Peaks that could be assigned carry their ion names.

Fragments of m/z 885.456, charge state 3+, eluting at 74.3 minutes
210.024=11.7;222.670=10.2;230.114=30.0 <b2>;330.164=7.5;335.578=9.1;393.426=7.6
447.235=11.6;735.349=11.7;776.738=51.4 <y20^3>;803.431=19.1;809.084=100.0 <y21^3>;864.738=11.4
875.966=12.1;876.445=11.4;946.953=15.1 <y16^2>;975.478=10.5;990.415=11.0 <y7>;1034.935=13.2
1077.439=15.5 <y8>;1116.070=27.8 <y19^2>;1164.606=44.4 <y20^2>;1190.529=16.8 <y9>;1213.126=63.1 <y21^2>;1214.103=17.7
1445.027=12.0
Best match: TQPPPKLPVGPSHKLSNNYYC(+57.02)TR
Certainty: probable
Other contenders: -
Modified residues: carbamidomethylation on C21; Elemental formula: C118H184N34O34S; Bonds covered: 7 of 22; Observed mass: 2653.346 Da

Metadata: Species listed for the study: Homo sapiens and Mus musculus. Enzyme: trypsin. Spectra from Q Exactive.